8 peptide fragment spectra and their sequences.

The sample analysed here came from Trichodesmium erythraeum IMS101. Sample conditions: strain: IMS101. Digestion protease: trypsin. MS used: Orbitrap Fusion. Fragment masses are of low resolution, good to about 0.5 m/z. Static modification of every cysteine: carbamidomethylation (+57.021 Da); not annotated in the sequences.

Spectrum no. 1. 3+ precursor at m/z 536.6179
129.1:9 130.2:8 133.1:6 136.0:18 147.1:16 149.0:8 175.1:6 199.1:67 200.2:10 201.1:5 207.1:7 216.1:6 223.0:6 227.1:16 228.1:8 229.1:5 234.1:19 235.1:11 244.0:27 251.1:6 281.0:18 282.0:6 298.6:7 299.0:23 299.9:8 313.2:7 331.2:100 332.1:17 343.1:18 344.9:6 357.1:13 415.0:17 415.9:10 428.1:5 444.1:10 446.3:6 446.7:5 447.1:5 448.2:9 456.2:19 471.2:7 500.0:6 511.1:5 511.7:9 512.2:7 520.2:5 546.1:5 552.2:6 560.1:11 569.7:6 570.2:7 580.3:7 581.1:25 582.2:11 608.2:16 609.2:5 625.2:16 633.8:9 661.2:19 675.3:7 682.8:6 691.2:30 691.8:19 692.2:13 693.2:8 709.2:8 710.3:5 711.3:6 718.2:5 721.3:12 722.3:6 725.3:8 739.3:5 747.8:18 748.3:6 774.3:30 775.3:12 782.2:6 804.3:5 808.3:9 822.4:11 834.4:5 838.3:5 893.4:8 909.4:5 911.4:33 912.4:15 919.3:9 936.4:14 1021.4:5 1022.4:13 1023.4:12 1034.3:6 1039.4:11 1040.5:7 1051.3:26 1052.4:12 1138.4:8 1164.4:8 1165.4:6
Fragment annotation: 147.1 [y1+ +K], 234.1 [y2+ +S], 331.2 [y3+ +P], 446.3 [y4+ +D], 560.1 [y5+ +N], 661.2 [y6+ +T], 774.3 [y7+ +L], 911.4 [y8+ +H], 456.2 [y8++], 1039.4 [y9+ +Q], 520.2 [y9++], 1138.4 [y10+ +V], 569.7 [y10++], 633.8 [y11++ +Q], 691.2 [y12++ +D], 747.8 [y13++ +L], 227.1 [b2+ +LL], 834.4 [b7+], 216.1 [y2-H2O+], 313.2 [y3-H2O+], 428.1 [y4-H2O+], 893.4 [y8-H2O+], 1021.4 [y9-H2O+], 1022.4 [y9-NH3+], 199.1 [a2+], 775.3 [y7+ isotope], 912.4 [y8+ isotope], 1040.5 [y9+ isotope]
Call: LLDQVQHLTNDPSK, probability 99%

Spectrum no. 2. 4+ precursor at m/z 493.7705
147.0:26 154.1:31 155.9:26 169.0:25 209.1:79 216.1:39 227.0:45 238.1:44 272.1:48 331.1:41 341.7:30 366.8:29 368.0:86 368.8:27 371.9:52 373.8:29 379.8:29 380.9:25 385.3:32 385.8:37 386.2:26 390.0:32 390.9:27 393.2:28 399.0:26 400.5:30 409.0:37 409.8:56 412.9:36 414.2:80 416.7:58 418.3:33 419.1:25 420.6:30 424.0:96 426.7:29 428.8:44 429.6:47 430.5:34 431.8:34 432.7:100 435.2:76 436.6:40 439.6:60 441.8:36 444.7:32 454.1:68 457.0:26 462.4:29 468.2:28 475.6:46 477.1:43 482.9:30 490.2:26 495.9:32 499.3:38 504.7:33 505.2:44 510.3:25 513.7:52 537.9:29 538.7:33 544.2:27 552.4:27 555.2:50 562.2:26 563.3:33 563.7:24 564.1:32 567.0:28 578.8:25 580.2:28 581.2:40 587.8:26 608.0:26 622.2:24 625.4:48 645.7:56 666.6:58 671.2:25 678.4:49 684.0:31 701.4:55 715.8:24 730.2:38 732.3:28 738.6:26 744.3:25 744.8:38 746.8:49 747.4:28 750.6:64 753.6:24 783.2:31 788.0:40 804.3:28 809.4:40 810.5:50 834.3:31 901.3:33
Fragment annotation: 147.0 [y1+ +K], 331.1 [y3+ +LA], 468.2 [y4+ +H], 750.6 [y7+ +PGQ], 809.4 [y15++], 555.2 [b5+], 513.7 [b9++], 563.3 [b10++ +V]
Call: KPEAELSDRVPPGQHLAK, probability 95%

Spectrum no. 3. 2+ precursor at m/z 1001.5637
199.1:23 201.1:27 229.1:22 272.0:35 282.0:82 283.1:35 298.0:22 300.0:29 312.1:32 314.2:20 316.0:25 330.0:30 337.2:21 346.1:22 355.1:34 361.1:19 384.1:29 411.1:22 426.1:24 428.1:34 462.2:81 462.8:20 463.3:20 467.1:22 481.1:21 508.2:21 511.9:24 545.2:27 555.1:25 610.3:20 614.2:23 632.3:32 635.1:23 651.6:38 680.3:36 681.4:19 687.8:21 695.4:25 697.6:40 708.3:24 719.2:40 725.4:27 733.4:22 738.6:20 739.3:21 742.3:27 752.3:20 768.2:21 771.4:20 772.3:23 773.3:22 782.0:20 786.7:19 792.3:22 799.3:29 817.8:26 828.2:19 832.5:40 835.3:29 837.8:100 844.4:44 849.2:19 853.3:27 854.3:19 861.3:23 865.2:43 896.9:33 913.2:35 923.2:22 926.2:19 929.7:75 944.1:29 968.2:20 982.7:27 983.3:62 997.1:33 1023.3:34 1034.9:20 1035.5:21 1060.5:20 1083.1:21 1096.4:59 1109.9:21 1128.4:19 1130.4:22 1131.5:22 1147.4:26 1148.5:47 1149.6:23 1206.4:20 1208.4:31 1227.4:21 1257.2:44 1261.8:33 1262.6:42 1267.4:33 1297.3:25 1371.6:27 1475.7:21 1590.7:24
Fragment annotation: 361.1 [y3+ +TIK], 462.2 [y4+ +T], 632.3 [y6+ +GI], 719.2 [y7+ +S], 832.5 [y8+ +L], 1060.5 [y10+ +NN], 1147.4 [y11+ +S], 1475.7 [y14+ +SQL], 738.6 [y14++], 300.0 [b3+ +VSL], 614.2 [b6+ +LNS], 742.3 [b7+ +Q], 282.0 [b3-H2O+], 725.4 [b7-NH3+], 272.0 [a3+]
Call: VSLLNSQLSNNLSGITTIK, probability 99%

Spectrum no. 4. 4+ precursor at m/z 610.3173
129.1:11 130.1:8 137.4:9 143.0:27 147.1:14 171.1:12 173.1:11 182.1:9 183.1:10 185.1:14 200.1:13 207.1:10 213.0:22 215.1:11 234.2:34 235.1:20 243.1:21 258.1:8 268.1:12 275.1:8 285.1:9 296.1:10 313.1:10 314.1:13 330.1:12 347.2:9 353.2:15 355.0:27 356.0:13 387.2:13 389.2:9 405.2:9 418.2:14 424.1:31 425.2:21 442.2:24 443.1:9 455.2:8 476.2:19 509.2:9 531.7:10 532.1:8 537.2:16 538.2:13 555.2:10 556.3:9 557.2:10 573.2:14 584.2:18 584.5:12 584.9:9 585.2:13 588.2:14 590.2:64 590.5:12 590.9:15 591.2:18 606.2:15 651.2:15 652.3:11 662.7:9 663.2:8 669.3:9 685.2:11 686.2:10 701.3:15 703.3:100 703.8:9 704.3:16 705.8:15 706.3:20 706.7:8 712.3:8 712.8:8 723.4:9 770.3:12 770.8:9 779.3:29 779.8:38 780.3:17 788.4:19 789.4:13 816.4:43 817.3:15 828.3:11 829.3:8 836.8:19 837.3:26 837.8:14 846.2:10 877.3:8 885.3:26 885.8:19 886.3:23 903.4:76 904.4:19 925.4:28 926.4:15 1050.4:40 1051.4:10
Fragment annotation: 147.1 [y1+ +K], 234.2 [y2+ +S], 347.2 [y3+ +L], 418.2 [y4+ +A], 588.2 [y6+ +GL], 701.3 [y7+ +L], 788.4 [y8+ +S], 925.4 [y9+ +H], 532.1 [y10++ +H], 705.8 [y13++ +SNF], 779.8 [y14++ +F], 836.8 [y15++ +D], 885.3 [y16++ +P], 200.1 [b2+ +QA], 313.1 [b3+ +I], 442.2 [b4+ +E], 555.2 [b5+ +L], 669.3 [b6+ +N], 129.1 [y1-H2O+], 182.1 [b2-H2O+], 424.1 [b4-H2O+], 537.2 [b5-H2O+], 285.1 [a3+], 443.1 [b4+ isotope], 789.4 [y8+ isotope], 926.4 [y9+ isotope]
Call: QAIELNPDFSNFHHSLGLALSK, probability 99%

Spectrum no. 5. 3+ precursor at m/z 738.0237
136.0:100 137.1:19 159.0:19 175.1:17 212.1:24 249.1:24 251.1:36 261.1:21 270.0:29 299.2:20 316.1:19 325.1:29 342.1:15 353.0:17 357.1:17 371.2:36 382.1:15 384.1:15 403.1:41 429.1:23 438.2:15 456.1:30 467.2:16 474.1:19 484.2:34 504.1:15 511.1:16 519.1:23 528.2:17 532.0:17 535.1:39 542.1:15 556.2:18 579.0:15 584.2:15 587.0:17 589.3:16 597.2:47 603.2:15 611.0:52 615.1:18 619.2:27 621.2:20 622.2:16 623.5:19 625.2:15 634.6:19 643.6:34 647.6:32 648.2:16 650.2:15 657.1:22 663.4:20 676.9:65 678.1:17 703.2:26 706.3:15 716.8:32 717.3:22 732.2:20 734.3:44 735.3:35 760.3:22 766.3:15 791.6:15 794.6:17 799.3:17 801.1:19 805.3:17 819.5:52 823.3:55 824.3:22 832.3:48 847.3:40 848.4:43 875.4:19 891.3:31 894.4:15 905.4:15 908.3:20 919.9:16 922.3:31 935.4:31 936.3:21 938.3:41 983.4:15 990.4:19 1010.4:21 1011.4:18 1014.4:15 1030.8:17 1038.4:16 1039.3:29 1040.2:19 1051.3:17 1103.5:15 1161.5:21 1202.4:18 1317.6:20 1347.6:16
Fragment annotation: 261.1 [y2+ +NK], 403.1 [y4+ +AA], 619.2 [y6+ +TD], 766.3 [y7+ +F], 823.3 [y8+ +G], 938.3 [y9+ +D], 1039.3 [y10+ +T], 1202.4 [y11+ +Y], 251.1 [b2+ +LH], 621.2 [b6+], 734.3 [b7+ +I], 847.3 [b8+ +I], 1010.4 [b9+ +Y], 848.4 [b15++], 905.4 [b16++ +D], 805.3 [y8-H2O+], 603.2 [b6-H2O+], 706.3 [a7+], 732.2 [p-H2O+++], 136.0 [imm Y], 824.3 [y8+ isotope], 1040.2 [y10+ isotope]
Call: LHPGDTIIYYTDGFTDAANK, probability 99%

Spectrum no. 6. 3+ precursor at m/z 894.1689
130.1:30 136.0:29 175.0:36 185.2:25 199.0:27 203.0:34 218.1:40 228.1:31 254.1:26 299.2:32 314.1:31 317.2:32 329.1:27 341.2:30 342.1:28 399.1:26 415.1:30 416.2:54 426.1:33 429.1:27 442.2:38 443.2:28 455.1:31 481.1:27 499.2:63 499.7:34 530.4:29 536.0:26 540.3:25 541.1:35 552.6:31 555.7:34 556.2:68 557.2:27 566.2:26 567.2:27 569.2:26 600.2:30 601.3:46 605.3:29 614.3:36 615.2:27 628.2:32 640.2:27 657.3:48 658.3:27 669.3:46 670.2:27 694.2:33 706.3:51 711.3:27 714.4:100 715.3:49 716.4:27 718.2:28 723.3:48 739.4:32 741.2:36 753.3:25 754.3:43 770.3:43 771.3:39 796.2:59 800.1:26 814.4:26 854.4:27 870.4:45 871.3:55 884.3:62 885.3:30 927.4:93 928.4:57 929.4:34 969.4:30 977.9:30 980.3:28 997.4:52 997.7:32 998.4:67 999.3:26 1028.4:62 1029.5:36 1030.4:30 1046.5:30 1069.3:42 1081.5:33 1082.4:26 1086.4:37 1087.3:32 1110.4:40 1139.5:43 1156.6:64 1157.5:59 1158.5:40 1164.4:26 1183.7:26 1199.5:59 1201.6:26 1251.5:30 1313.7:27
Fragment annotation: 218.1 [y2+ +AK], 317.2 [y3+ +V], 416.2 [y4+ +V], 657.3 [y6+ +QI], 329.1 [y6++], 714.4 [y7+ +G], 870.4 [y9+ +GV], 927.4 [y10+ +G], 1028.4 [y11+ +T], 1156.6 [y13+ +GA], 203.0 [b2+ +TT], 429.1 [b4+ +PE], 871.3 [b8+], 1086.4 [b10+ +TN], 1199.5 [b11+ +I], 706.3 [b13++ +LV], 399.1 [y4-NH3+], 175.0 [a2+], 741.2 [y16++ or b7-NH3+], 658.3 [y6+ isotope], 715.3 [y7+ isotope], 928.4 [y10+ isotope], 1029.5 [y11+ isotope], 1087.3 [b10+ isotope], 1157.5 [y13+ isotope]
Call: TTPESNQITNILVLGATGGVGQIVVAK, probability 99%

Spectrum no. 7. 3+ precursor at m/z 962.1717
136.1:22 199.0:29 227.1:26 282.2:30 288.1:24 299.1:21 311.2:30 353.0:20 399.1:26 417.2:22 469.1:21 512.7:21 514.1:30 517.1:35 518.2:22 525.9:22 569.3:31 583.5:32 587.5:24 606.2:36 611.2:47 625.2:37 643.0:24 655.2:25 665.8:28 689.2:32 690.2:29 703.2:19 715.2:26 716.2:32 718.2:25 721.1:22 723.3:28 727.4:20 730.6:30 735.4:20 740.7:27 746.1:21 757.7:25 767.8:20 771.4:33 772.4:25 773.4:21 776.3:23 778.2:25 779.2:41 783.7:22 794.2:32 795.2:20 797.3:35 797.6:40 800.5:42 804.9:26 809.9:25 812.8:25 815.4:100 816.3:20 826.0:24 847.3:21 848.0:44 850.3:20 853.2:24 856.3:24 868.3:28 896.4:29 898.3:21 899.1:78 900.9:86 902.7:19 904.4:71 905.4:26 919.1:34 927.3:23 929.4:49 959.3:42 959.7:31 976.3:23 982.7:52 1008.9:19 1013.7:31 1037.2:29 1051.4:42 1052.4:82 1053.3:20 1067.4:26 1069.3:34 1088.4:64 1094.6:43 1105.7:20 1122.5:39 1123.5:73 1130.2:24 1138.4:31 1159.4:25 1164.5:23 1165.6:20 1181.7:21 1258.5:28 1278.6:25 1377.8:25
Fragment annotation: 517.1 [y4+], 689.2 [y6+ +GD], 776.3 [y7+ +S], 847.3 [y8+ +A], 904.4 [y9+ +G], 1051.4 [y10+ +F], 1164.5 [y11+ +I], 929.4 [y25+++], 797.3 [b7+], 399.1 [b7++], 896.4 [b8+ +V], 1122.5 [b10+ or y20++], 905.4 [y9+ isotope], 1165.6 [y11+ isotope]
Call: VGLQQDRVPEPQIM(ox)IIFGASGDLTQR, probability 99%

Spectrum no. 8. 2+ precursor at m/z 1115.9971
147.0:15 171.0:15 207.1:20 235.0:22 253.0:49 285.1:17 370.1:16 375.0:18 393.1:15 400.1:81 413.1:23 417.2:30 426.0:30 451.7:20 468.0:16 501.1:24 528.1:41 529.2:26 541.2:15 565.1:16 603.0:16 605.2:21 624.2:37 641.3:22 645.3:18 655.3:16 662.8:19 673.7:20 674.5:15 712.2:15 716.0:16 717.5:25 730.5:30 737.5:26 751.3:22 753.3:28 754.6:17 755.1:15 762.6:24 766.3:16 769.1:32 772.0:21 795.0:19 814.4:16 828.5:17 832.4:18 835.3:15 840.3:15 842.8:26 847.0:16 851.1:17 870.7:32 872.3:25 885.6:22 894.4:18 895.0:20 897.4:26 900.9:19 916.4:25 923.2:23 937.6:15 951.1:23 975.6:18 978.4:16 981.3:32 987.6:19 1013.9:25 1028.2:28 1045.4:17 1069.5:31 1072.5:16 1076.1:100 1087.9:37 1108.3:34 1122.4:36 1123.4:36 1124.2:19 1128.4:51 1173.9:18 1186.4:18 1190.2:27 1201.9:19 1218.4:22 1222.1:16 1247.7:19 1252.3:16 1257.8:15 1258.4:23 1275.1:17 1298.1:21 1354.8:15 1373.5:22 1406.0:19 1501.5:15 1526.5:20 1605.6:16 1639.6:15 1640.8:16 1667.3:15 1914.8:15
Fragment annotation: 393.1 [y3+ +FAR], 1186.4 [y9+], 253.0 [b2+ +DH], 400.1 [b3+ +F], 528.1 [b4+ +Q], 641.3 [b5+ +L], 916.4 [b7+ +FQ], 1045.4 [b8+ +E], 235.0 [b2-H2O+], 624.2 [b5-NH3+]
Call: DHFQLFQEPEYQEM(ox)FAR, probability 99%